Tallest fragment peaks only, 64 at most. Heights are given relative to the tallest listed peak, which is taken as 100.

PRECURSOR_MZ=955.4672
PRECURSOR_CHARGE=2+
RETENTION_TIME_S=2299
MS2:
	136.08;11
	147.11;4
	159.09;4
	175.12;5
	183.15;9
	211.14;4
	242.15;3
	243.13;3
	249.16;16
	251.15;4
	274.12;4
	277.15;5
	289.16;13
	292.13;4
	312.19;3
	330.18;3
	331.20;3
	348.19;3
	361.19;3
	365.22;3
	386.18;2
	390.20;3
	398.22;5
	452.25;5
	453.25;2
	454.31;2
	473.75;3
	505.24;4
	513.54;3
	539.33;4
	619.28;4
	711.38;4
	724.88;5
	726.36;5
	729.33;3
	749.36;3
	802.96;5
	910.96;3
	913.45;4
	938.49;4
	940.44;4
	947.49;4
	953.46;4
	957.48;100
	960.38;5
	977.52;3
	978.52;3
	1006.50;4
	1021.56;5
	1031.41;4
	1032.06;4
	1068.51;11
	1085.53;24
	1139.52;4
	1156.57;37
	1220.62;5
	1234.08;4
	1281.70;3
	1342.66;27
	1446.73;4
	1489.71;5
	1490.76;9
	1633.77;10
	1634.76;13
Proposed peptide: YIGSFWAQPLQNTDNR
Confidence: secure
Mods: none; Calculated monoisotopic mass: 1908.9119 Da; Precursor error: +4.2 ppm; Share of listed intensity explained: 68%; Bond coverage: 10 of 15; Measured neutral mass: 1908.920 Da; Stretches of unproven order: Y1-I2, G3-S4, P9-Q11, T13-D14
Peak labels: immonium Y at 136.08; immonium W at 159.09; y1 at 175.12; PL-CO internal at 183.15; PL internal at 211.14; LQ internal at 242.15; a2 at 249.16; b2 at 277.15; y2 at 289.16; y3-H2O at 386.18; PLQN internal at 453.25; y4 at 505.24; y5 at 619.28; y6-H2O at 729.33; y8-NH3 at 940.44; b8 at 953.46; y8 at 957.48; y9-NH3 at 1068.51; y9 at 1085.53; y10 at 1156.57; y11 at 1342.66; y12 at 1489.71; y14 at 1633.77; y14 iso1 at 1634.76

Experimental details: This one is from Homo sapiens. Sample details: run type: fraction series; strain: MHCC97H; material: cells; health: hepatocellular carcinoma; method: Q Exactive, data-dependent LC-MS/MS; fraction: fraction 16. Fragmentation was done with HCD.